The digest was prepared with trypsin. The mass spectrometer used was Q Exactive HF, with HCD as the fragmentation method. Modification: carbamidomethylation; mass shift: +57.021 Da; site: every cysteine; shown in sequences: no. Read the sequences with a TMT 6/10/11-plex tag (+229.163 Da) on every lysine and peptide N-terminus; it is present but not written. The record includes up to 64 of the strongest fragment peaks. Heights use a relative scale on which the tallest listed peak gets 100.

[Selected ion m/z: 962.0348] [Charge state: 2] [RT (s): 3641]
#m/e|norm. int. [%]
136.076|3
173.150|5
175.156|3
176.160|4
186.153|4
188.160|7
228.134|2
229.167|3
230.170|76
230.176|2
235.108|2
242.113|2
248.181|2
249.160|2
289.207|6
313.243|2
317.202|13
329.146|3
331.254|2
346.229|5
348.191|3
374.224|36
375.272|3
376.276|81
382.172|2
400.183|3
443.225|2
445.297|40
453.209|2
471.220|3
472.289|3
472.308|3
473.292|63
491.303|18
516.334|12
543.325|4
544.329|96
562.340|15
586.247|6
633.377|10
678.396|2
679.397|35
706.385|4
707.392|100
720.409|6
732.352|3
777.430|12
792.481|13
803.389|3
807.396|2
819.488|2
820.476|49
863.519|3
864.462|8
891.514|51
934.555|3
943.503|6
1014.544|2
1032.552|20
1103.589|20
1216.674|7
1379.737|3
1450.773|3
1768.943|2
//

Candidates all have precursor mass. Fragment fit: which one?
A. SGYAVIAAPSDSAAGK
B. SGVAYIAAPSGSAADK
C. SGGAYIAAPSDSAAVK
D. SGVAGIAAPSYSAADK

B fits best. The matched b and y ions number 11 for A, 19 for B, 4 for C and 11 for D.

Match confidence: almost certain, 99%
Peak annotations: 376.28 = y1 +K, 491.30 = y2 +D, 562.34 = y3 +A, 633.38 = y4 +A, 720.41 = y5 +S, 777.43 = y6 +G, 864.46 = y7 +S, 1032.55 = y9 +AP, 1103.59 = y10 +A, 1216.67 = y11 +I, 1379.74 = y12 +Y, 1450.77 = y13 +A, 317.20 = b1 +S, 374.22 = b2 +G, 473.29 = b3 +V, 544.33 = b4 +A, 707.39 = b5 +Y, 820.48 = b6 +I, 891.51 = b7 +A, 943.50 = y8-18, 1014.54 = y9-18, 289.21 = a1, 346.23 = a2, 445.30 = a3, 516.33 = a4, 679.40 = a5, 792.48 = a6, 863.52 = a7, 228.13 = int(GVA), 235.11 = int(AY), 242.11 = int(PSG), 329.15 = int(PSGS), 348.19 = int(AYI), 400.18 = int(PSGSA), 471.22 = int(PSGSAA), 136.08 = immonium Y, 230.17 = whole tag